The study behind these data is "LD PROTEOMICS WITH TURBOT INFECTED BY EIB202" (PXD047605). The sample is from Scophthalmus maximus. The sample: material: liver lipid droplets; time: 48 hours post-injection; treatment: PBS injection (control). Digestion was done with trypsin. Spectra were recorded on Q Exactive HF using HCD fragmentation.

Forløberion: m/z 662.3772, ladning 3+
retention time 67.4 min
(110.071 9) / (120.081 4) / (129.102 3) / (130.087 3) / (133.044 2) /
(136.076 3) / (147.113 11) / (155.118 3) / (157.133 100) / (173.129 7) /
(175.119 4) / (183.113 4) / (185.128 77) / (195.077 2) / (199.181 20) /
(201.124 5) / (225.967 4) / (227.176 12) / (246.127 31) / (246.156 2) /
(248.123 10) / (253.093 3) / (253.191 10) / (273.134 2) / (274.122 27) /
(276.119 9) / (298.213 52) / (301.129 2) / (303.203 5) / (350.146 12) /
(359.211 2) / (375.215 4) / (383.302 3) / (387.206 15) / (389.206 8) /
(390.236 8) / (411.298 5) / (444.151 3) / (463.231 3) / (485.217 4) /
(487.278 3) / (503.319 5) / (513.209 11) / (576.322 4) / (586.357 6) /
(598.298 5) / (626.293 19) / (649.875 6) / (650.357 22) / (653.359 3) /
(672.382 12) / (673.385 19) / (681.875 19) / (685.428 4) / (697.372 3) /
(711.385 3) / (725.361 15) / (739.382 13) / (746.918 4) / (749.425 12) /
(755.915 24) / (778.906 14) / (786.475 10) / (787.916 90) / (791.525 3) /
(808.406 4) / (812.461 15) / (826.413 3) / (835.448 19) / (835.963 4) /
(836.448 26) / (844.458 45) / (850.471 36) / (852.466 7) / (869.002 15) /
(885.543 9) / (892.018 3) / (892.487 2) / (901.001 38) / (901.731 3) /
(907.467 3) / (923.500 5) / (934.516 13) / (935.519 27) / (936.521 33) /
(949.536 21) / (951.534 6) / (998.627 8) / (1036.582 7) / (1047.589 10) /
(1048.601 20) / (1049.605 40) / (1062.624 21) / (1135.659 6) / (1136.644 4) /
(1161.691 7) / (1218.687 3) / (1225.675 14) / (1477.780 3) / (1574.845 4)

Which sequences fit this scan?
  ALLLPDHYLVTVM[+15.9949]LSGVK | high, 99%

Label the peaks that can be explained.
157.133: a2 | 787.916: y14^2+ | 185.128: b2 | 298.213: b3 | 844.458: y15^2+ | 901.001: y16^2+ | 850.471: y8 | 755.915: y14-CH4SO^2+ | 650.357: y6 | 1062.624: y10 | 949.536: y9 | 199.181: int(LL-CO) | 681.875: y12^2+ | 626.293: int(PDHYL) | 835.448: y15-H2O^2+ | 869.002: y16-CH4SO^2+ | 725.361: int(PDHYLV) | 812.461: y15-CH4SO^2+ | 778.906: y14-H2O^2+ | 350.146: int(PDH) | 749.425: y7 | 227.176: int(LL) | 513.209: int(PDHY) | 147.113: y1 | 786.475: y8-CH4SO | 885.543: y9-CH4SO | 110.071: Imm-H | 390.236: y4 | 998.627: y10-CH4SO | 1036.582: b9 | 1161.691: y11-CH4SO | 173.129: int(VT-CO) | 586.357: y6-CH4SO | 649.875: y12-CH4SO^2+ | 1135.659: b10 | 923.500: b8 | 411.298: b4 | 503.319: y5 | 303.203: y3 | 201.124: int(VT) | 183.113: int(VT-H2O) | 685.428: y7-CH4SO | 375.215: y7^2+ | 130.087: y1-NH3 | 383.302: a4 | 136.076: Imm-Y | 129.102: y1-H2O | 1477.780: y13 | 1218.687: b11-H2O | 253.093: int(DH) | 463.231: int(LPDH) | 892.487: y16-NH3^2+ | 273.134: int(HY-CO) | 301.129: int(HY)

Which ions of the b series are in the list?
b2, b3, b4, b8, b9 and b10.

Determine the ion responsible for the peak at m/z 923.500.
That peak, m/z 923.500, is b8: the first 8 residues (ALLLPDHY), charge 1+.